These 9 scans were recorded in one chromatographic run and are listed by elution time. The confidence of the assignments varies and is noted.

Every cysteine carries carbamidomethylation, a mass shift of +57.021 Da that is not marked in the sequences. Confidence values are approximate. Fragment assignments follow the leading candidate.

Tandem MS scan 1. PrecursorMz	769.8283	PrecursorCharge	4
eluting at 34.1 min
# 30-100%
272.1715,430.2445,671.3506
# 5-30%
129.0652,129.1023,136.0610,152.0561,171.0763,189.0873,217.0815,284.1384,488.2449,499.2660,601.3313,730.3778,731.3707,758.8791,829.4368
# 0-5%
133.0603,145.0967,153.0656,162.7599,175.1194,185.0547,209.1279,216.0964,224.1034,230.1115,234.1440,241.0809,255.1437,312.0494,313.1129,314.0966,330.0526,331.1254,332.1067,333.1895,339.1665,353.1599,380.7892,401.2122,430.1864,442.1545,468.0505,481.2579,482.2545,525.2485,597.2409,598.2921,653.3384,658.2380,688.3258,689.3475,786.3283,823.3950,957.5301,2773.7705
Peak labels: 175.1194 = y1; 189.0873 = a2; 217.0815 = b2; 255.1437 = y2-NH3; 272.1715 = y2; 313.1129 = internal DSQ-H2O; 314.0966 = b3-H2O; 331.1254 = internal DSQ; 332.1067 = b3; 401.2122 = y3; 488.2449 = y4; 601.3313 = y5; 658.2380 = b6-H3PO4; 730.3778 = y6; 758.8791 = y13^2+; 786.3283 = b7-H3PO4; 823.3950 = y14^2+; 829.4368 = y7; 957.5301 = y8
Match: TDDS(ph)QEKTDDSQETQDSQKVELSEPR via the M+1 peak (moderate); or TDDSQEKTDDS(ph)QETQDSQKVELSEPR via the M+1 peak (very low); or TDDSQEKT(ph)DDSQETQDSQKVELSEPR via the M+1 peak (very low)

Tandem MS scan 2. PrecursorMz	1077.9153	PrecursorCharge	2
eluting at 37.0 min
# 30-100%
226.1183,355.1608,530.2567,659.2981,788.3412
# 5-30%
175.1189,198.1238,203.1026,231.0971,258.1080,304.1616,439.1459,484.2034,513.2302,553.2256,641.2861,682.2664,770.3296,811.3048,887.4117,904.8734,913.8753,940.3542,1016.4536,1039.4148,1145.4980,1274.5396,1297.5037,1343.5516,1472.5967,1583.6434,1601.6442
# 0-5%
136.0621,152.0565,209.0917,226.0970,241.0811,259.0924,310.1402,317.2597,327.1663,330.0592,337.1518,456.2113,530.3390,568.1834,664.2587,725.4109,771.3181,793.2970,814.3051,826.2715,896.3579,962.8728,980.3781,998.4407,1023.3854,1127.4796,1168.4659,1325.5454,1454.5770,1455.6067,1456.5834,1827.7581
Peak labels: 175.1189 = y1; 198.1238 = internal PQ-CO; 203.1026 = a2; 226.1183 = internal PQ; 231.0971 = b2; 241.0811 = internal EE-H2O; 258.1080 = internal QE; 259.0924 = internal EE; 304.1616 = y2; 310.1402 = b3-H2O; 337.1518 = internal EPQ-H2O; 355.1608 = internal EPQ; 456.2113 = b4; 484.2034 = internal EPQE; 513.2302 = y4-NH3; 530.2567 = y4; 641.2861 = y5-H2O; 659.2981 = y5; 770.3296 = y6-H2O; 771.3181 = y6-NH3; 788.3412 = y6; 887.4117 = y7; 913.8753 = y15-H3PO4^2+; 962.8728 = y15^2+; 998.4407 = y8-H2O; 1016.4536 = y8; 1127.4796 = y9-H2O; 1145.4980 = y9; 1274.5396 = y10; 1343.5516 = y11-H3PO4; 1472.5967 = y12-H3PO4; 1601.6442 = y13-H3PO4
Match: TEPQEES(ph)EEEVEEPEER (very high)
Modifications: phosphorylation on S7; Theoretical neutral mass: 2153.8162 Da; Precursor mass error: -0.1 ppm; Intensity explained: 83%; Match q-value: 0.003; Order not fixed by the main ion series: T1-E2, P3-Q4, E5-S7, P14-E15

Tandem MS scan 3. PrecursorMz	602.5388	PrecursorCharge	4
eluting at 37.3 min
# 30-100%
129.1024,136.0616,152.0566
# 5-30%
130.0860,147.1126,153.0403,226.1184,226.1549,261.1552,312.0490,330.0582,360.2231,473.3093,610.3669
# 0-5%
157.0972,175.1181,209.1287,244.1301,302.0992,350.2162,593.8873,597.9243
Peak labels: 129.1024 = y1-H2O; 130.0860 = y1-NH3; 147.1126 = y1; 157.0972 = b3^2+; 209.1287 = b2-NH3; 226.1549 = b2; 244.1301 = y2-NH3; 261.1552 = y2; 302.0992 = internal N(deam)GE; 350.2162 = internal VHL; 360.2231 = y3; 473.3093 = y4; 610.3669 = y5
Match: KPSELN(deam)GEAS(ph)KSQEMVHLVNK via the M+1 peak (high)
Modifications: deamidation on N6 and phosphorylation on S10; Theoretical neutral mass: 2405.1298 Da; Intensity explained: 39%; Order not fixed by the main ion series: K1-P2, E4-V16

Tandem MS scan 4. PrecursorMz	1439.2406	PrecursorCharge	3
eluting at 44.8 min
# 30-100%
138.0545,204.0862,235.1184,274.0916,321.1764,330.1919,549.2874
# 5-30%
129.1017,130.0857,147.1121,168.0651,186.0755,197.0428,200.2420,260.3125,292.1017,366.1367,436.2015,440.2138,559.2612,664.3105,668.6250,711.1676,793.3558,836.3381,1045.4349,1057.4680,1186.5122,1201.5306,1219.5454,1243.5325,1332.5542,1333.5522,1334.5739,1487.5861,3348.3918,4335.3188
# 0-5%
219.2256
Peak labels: 129.1017 = y1-H2O; 130.0857 = y1-NH3; 147.1121 = y1; 235.1184 = b2; 321.1764 = y3; 330.1919 = b3-H2O; 436.2015 = y4; 440.2138 = internal PIND; 549.2874 = y5; 559.2612 = b5-H2O; 664.3105 = y6; 793.3558 = y7; 836.3381 = b15-H3PO4^2+; 1045.4349 = b9-H2O; 1057.4680 = y9; 1186.5122 = y10; 1201.5306 = b11-H2O; 1243.5325 = y11; 1332.5542 = b12-H2O; 1333.5522 = b12-NH3
Match: HPINDENQDGVMHS(ph)DGTGNLEEEQESEGETYEDIDSSK via the M+1 peak (moderate); or HPINDENQDGVMHSDGTGNLEEEQES(ph)EGETYEDIDSSK via the M+1 peak (very low); or HPINDENQDGVMHSDGT(ph)GNLEEEQESEGETYEDIDSSK via the M+1 peak (very low)

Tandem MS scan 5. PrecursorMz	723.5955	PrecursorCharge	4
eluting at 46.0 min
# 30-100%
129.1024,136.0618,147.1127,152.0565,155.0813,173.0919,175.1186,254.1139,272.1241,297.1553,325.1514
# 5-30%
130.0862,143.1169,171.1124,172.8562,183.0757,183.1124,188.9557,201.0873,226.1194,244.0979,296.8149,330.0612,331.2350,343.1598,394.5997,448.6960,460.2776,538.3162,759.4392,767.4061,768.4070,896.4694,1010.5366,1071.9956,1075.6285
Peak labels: 129.1024 = y1-H2O; 130.0862 = y1-NH3; 143.1169 = internal AV-CO; 147.1127 = y1; 171.1124 = internal AV; 173.0919 = a2; 183.0757 = b2-H2O; 201.0873 = b2; 226.1194 = internal PQ; 254.1139 = b3-H2O; 272.1241 = b3; 325.1514 = b4-H2O; 331.2350 = y3; 343.1598 = b4; 460.2776 = y4
Match: EAAAVGSSSKDERS(ph)PQNLSHAVEEALK via the M+1 peak (low); or EAAAVGSSSKDERSPQNLS(ph)HAVEEALK via the M+1 peak (very low); or EAAAVGS(ph)SSKDERSPQNLSHAVEEALK via the M+1 peak (very low); or EAAAVGSSS(ph)KDERSPQNLSHAVEEALK via the M+1 peak (very low)

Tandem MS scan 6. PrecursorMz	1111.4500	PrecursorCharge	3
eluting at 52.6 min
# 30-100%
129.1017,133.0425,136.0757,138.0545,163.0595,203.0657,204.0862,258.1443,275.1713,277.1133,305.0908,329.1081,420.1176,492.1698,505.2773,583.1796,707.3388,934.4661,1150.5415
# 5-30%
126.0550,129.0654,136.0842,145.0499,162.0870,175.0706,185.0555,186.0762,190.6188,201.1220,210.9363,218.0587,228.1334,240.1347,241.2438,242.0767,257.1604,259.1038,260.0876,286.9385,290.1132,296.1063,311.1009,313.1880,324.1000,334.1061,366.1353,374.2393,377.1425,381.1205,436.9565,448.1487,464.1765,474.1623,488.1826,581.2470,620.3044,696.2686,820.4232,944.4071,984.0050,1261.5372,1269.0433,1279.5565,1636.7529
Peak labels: 129.1017 = y1-H2O; 133.0425 = Imm-C(cam); 136.0757 = Imm-Y; 175.0706 = a2; 185.0555 = b2-H2O; 201.1220 = internal IS; 203.0657 = b2; 218.0587 = internal GC; 228.1334 = internal NL; 242.0767 = b3-H2O; 257.1604 = y2-H2O; 258.1443 = y2-NH3; 260.0876 = b3; 275.1713 = y2; 296.1063 = internal CY-CO; 305.0908 = internal SGC; 324.1000 = internal CY; 334.1061 = internal SDM; 374.2393 = y3; 381.1205 = internal GCY; 420.1176 = b4; 505.2773 = y4; 583.1796 = b5; 620.3044 = y5; 696.2686 = b6; 707.3388 = y6; 820.4232 = y7; 934.4661 = y8; 1150.5415 = y10; 1269.0433 = y23-H3PO4^2+
Match: DSGCYISS(ph)ENSDNGKEDLESENLSDMVQK via the M+2 peak (very low); or DSGCYIS(ph)SENSDNGKEDLESENLSDMVQK via the M+2 peak (very low); or DSGCYISSENS(ph)DNGKEDLESENLSDMVQK via the M+2 peak (very low)

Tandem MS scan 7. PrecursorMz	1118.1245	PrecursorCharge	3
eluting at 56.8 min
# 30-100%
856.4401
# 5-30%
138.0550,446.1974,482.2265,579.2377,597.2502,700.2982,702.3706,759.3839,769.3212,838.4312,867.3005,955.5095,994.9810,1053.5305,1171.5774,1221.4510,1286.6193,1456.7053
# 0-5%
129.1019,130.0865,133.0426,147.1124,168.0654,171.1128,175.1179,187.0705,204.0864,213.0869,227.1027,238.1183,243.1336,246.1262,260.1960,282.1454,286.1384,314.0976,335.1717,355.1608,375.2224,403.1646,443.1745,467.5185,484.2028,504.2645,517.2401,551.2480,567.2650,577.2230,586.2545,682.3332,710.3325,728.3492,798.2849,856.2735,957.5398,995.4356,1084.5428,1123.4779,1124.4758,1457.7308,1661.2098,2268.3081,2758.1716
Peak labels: 129.1019 = y1-H2O; 130.0865 = y1-NH3; 133.0426 = Imm-C(cam); 147.1124 = y1; 171.1128 = internal GL; 187.0705 = internal EG; 227.1027 = internal PE; 243.1336 = internal LE; 260.1960 = y2; 286.1384 = internal GLD; 355.1608 = internal PEQ; 375.2224 = y3; 403.1646 = internal CLE; 443.1745 = internal PTED; 446.1974 = b4; 482.2265 = internal PGPTE; 504.2645 = y4; 517.2401 = b5; 586.2545 = b6-H3PO4; 597.2502 = internal PGPTED; 700.2982 = b7-H3PO4; 702.3706 = y6; 759.3839 = y7; 798.2849 = b7; 838.4312 = y8-H2O; 856.4401 = y8; 867.3005 = b8-H3PO4; 955.5095 = y9; 1084.5428 = y10; 1171.5774 = y11; 1221.4510 = b11-H3PO4; 1286.6193 = y12; 1456.7053 = y14
Match: SDSRAS(ph)NS(ph)PEQSSCLEGLDSEVPGPTEDLK via the M+1 peak (high)
Modifications: phosphorylation on S6 and phosphorylation on S8; Theoretical neutral mass: 3350.3535 Da; Intensity explained: 74%; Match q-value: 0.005; Order not fixed by the main ion series: S1-R4, S6-N7, S8-E16, G17-L18, P25-T26

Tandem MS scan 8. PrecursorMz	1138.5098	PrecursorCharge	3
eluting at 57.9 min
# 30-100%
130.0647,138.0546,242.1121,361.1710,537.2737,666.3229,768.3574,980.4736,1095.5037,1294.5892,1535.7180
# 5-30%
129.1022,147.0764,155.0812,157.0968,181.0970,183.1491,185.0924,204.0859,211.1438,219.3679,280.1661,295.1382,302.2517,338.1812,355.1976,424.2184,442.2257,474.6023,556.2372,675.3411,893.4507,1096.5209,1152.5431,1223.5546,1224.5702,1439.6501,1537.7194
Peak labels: 155.0812 = internal PG; 157.0968 = a2; 183.1491 = internal PL-CO; 185.0924 = b2; 211.1438 = internal PL; 242.1121 = internal GSP; 280.1661 = b3-H2O; 338.1812 = y2; 355.1976 = b4; 424.2184 = b5-H2O; 442.2257 = b5; 537.2737 = y4; 556.2372 = internal PGSAQD; 666.3229 = y5; 768.3574 = y14^2+; 893.4507 = y7; 980.4736 = y8; 1095.5037 = y9; 1223.5546 = y10; 1294.5892 = y11; 1535.7180 = y14
Match: SPLGSPIYHNT(ph)EDLSWPGSAQDSNLEAQYR via the M+1 peak (very low); or SPLGSPIYHNTEDLS(ph)WPGSAQDSNLEAQYR via the M+1 peak (very low); or SPLGS(ph)PIYHNTEDLSWPGSAQDSNLEAQYR via the M+1 peak (very low); or SPLGSPIY(ph)HNTEDLSWPGSAQDSNLEAQYR via the M+1 peak (very low)

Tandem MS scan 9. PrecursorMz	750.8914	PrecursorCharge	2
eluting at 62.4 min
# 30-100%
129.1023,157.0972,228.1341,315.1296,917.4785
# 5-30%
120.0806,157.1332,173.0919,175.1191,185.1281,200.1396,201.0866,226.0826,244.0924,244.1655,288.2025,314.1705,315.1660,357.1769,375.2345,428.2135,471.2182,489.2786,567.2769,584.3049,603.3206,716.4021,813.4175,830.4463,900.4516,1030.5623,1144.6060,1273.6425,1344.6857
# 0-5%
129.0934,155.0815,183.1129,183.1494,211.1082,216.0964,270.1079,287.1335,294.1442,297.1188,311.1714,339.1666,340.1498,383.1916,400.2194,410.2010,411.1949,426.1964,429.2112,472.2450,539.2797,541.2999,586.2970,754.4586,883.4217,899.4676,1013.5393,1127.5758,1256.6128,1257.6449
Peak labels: 129.1023 = a1; 157.0972 = b1; 173.0919 = internal AE-CO; 175.1191 = y1; 200.1396 = a2; 201.0866 = internal AE; 216.0964 = internal EN-CO; 226.0826 = internal EN-H2O; 228.1341 = b2; 244.0924 = internal EN; 288.2025 = y2; 297.1188 = internal AEN-H2O; 315.1296 = internal AEN; 315.1660 = internal NIS; 339.1666 = b3-H2O; 357.1769 = b3; 375.2345 = y3; 428.2135 = internal AENI; 429.2112 = internal NISN; 471.2182 = b4; 489.2786 = y4; 567.2769 = b5-NH3; 584.3049 = b5; 586.2970 = y5-NH3; 603.3206 = y5; 716.4021 = y6; 813.4175 = y7-NH3; 830.4463 = y7; 899.4676 = y8-H2O; 900.4516 = y8-NH3; 917.4785 = y8; 1013.5393 = y9-NH3; 1030.5623 = y9; 1127.5758 = y10-NH3; 1144.6060 = y10; 1256.6128 = y11-NH3; 1273.6425 = y11; 1344.6857 = y12
Match: (carb)-LAENISNLNNSLR (moderate)

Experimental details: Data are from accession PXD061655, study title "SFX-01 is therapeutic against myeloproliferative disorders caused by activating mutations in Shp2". Biological source: Mus musculus. The study tests whether the sulforaphane complex SFX-01 inhibits hyperactive Shp2 in a Ptpn11 D61G mouse model of Noonan syndrome. For phosphoproteomics, CD11b+ myeloid bone marrow cells from wild-type or Ptpn11 D61G heterozygous mice were treated with PBS or 10 µM SFX-01 for 2 h, and their phosphopeptides were profiled. CD11b+ bone marrow cells lysed in 8 M urea with phosphatase inhibitors; 110 µg protein trypsin-digested; desalting and TiO2 phosphopeptide enrichment on AssayMAP Bravo; nanoLC (60 min gradient) on Q Exactive Plus, data-dependent top15. Sample details: material: CD11b+ myeloid bone marrow cells; genotype: Ptpn11 D61G heterozygous; time: 2 h; medium: serum-free medium; extract: TiO2-enriched phosphopeptides. Protease: trypsin.